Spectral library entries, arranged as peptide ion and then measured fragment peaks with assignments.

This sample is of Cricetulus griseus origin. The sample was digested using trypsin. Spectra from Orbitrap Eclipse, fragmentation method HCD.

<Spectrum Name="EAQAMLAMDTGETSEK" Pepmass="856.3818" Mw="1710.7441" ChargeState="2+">
<mz_array>147.113 257.161 258.145 275.172 311.136 329.146 382.173 386.204 400.184 404.215 464.236 526.227 560.305 605.298 639.311 671.338 688.364 751.348 824.391 847.431 847.925 866.375 888.480 911.423 996.512 997.416 1024.507 1068.453 1073.561 1081.489 1152.566 1181.538 1209.587 1280.661 1308.655 1312.577 1383.614 1409.704 1437.698 1565.757</mz_array>
<intensity_array>25.3 26.5 40.9 40.0 29.8 18.6 28.1 46.2 18.4 30.4 12.6 20.1 42.3 25.7 23.3 13.7 17.2 20.8 37.4 33.2 77.8 26.6 21.4 24.0 16.7 46.9 44.2 82.3 16.8 16.2 71.4 58.5 41.8 37.5 65.1 31.0 24.7 17.9 100.0 32.0</intensity_array>
<ann>"y(1)" "" "y(2)-H2O" "" "b(3)-H2O" "b(3)" "b(4)-H2O" "" "b(4)" "" "y(4)" "" "" "" "" "" "" "y(7)" "" "" "" "y(8)" "" "" "" "y(9)" "" "y(10)" "" "" "" "y(11)" "" "" "" "y(12)" "y(13)" "" "" ""</ann>
</Spectrum>
Confidence: 0.99